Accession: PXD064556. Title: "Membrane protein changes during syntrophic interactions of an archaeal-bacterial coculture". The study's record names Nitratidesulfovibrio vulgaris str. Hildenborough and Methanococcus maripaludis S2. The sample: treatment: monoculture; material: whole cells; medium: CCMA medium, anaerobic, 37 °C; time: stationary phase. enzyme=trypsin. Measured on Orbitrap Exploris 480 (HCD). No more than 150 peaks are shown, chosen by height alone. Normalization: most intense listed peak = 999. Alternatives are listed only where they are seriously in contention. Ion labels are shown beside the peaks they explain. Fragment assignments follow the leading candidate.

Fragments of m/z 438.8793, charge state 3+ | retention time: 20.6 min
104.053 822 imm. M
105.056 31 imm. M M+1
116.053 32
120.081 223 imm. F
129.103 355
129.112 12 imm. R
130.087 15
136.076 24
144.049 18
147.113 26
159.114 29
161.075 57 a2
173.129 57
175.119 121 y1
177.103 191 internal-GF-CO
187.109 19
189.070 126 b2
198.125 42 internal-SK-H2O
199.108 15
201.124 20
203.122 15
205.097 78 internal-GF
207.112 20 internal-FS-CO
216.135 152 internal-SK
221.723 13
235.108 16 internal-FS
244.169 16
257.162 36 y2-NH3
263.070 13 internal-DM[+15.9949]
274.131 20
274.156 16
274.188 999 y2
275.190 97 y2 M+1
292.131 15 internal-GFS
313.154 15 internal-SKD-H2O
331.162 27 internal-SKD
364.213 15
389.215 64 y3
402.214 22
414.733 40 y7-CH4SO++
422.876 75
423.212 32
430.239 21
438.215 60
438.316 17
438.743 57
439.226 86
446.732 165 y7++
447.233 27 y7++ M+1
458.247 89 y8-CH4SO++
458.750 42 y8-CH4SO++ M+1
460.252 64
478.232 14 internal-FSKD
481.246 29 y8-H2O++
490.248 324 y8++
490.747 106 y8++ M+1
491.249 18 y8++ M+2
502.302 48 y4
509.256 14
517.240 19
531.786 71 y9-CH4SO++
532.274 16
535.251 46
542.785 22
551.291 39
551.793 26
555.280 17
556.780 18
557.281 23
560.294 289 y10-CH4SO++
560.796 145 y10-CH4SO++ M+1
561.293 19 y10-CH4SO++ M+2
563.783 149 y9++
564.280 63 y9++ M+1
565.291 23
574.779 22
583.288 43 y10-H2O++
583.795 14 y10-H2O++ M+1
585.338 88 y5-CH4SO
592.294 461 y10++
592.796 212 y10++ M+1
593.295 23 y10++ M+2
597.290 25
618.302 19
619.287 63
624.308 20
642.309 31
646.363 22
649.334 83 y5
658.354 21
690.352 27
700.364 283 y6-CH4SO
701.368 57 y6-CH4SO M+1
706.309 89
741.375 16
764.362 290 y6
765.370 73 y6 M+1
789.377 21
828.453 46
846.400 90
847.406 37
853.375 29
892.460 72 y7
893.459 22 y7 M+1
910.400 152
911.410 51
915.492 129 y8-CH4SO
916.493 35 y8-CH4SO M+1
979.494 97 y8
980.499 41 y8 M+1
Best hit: MGFSKDM[+15.9949]IDVR
Match confidence: 0.99
Mods: oxidation on M7
Monoisotopic mass: 1313.6108 Da
Precursor mass error: +4.0 ppm
Order taken from the database: none